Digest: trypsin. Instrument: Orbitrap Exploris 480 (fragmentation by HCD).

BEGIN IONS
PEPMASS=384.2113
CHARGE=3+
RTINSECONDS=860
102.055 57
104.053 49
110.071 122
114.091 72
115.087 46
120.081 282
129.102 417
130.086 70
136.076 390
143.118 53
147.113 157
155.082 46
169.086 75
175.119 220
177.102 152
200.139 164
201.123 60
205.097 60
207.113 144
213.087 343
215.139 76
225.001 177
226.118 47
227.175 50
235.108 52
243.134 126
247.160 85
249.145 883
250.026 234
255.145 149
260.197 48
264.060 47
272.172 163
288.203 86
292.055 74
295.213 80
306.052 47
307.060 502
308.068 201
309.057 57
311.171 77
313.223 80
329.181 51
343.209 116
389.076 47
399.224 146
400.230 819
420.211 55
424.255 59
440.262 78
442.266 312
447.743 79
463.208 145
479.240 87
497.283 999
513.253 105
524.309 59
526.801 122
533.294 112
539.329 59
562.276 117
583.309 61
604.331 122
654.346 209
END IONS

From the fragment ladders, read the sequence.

Precursor at m/z 384.2113 and 3+, hence neutral mass 1149.612 Da.

y fragments, read from the C-terminus, starting with one water and one proton (19.018):
y1 175.119: +156.101 = R
y2 272.172: +97.053 = P
y3 343.209: +71.037 = A
y4 400.230: +57.021 = G
y5 497.283: +97.053 = P
Last y -> MH+ (whole peptide): 653.34 = residues left unassigned

b series from the N-terminal end, starting value H+ (1.007):
b2 200.139: +199.132 = maybe A + K; order not shown
b3 313.223: +113.084 = L/I
b4 442.266: +129.043 = E
b6 654.346: +212.080 = maybe D + P; order not shown

The steps fix [gap 199.132]LE[gap 212.080]PGAPR, where a mass stands for residues that they leave open. Mass does not tell L from I, so L stands for either.

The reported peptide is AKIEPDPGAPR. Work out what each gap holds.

199.132: AK, 199.132 by calculation
212.080: PD, 212.080 by calculation
Whole peptide: calculated 1149.614 Da, measured 1149.612.

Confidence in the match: 99%
Peak labels: {"102.055": "imm. E", "155.082": "int. PG", "175.119": "y1", "200.139": "b2", "213.087": "int. PD", "215.139": "int. IE-CO", "226.118": "int. PGA", "243.134": "int. IE", "249.145": "y5++", "255.145": "y2-NH3", "272.172": "y2", "295.213": "b3-H2O", "313.223": "b3", "343.209": "y3", "400.230": "y4", "424.255": "b4-H2O", "442.266": "b4", "497.283": "y5", "654.346": "b6"}